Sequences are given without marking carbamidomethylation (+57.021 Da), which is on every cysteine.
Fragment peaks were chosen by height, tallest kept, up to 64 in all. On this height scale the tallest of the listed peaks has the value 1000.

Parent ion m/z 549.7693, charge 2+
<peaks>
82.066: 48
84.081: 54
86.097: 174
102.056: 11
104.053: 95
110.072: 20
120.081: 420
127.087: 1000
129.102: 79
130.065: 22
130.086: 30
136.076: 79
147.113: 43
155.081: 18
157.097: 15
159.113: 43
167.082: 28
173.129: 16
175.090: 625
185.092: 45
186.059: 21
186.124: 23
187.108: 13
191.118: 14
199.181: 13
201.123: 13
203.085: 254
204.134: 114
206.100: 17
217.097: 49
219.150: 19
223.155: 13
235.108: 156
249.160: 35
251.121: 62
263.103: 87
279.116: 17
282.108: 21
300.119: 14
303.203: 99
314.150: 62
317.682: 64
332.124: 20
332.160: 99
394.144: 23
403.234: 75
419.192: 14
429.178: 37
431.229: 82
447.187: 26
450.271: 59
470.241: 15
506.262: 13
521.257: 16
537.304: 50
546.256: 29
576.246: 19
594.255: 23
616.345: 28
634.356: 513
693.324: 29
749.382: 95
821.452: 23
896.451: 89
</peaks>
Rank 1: MAFGSVMEVK
Confidence: probable
Modified residues: none; Mass error: -0.8 ppm; Intensity explained: 34%; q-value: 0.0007; Protein match: Protein transport protein SEC23 (sec23b, A0A8C4IAY9); Protein positions: 401-410; Order not shown by the fragments: M1-A2, G4-V6, M7-V9
What each peak is: y1 +K at 147.11, y4 +MEV at 506.26, y7 +GSV at 749.38, y8 +F at 896.45, b2 +MA at 203.09, y1-H2O at 129.10, y1-NH3 at 130.09, a2 at 175.09, internal SVME at 447.19, imm(K-NH3) at 84.08, imm(E) at 102.06, imm(M) at 104.05, imm(F) at 120.08

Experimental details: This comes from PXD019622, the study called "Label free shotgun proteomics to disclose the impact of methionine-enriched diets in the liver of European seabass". Source species: Dicentrarchus labrax. Sample details: material: liver; time: 85 days of feeding. Peptides were generated by digestion with trypsin. Analysis was carried out on Q Exactive.